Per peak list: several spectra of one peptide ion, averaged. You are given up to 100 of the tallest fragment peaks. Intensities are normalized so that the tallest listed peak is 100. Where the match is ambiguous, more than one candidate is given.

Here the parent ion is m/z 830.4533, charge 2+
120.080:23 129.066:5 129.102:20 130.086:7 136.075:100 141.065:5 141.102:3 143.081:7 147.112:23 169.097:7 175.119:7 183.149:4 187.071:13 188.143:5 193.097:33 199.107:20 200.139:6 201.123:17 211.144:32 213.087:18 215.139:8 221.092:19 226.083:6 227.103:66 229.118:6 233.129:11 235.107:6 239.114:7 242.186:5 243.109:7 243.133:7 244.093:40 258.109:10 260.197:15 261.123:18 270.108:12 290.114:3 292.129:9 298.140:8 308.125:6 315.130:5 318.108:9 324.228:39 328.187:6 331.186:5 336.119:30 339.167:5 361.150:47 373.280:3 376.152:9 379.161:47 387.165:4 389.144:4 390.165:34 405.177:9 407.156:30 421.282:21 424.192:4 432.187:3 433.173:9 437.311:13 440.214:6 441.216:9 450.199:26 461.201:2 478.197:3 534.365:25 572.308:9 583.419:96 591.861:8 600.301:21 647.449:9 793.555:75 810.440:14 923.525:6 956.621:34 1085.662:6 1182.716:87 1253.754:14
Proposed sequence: ADGYAPEYPLPLIIK
Estimated probability: 99%
Other possibilities: n/a
Chemical formula: C80H122N16O22
Explained intensity: 62%
Bond coverage: 11 of 14
From protein: Desmocollin-1 (DSC1, Q08554)
Location: 217-231
Organism: Homo sapiens
Peak assignments: y1-H2O+ at 129.102 | y1-NH3+ at 130.086 | Y immonium at 136.075 | y1+ at 147.112 | b2+ at 187.071 | b3-H2O+ at 226.083 | y2-H2O+ at 242.186 | b3+ at 244.093 | y2+ at 260.197 | int(GYA) at 292.129 | int(APE) at 298.140 | int(LPL) at 324.228 | int(DGY) at 336.119 | y3+ at 373.280 | a4+ at 379.161 | b4-H2O+ at 389.144 | int(PEY) at 390.165 | b4+ at 407.156 | int(PLPL) at 421.282 | int(LPLI) at 437.311 | a5+ at 450.199 | int(YAPE) at 461.201 | b5+ at 478.197 | int(PLPLI) at 534.365 | y5+ at 583.419 | y10++ at 591.861 | int(PEYPL) at 600.301 | int(PLPLII) at 647.449 | y7+ at 793.555 | y8+ at 956.621 | y9+ at 1085.662 | y10+ at 1182.716 | y11+ at 1253.754

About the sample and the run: The sample material stems from Homo sapiens. The data were collected using HCD fragmentation.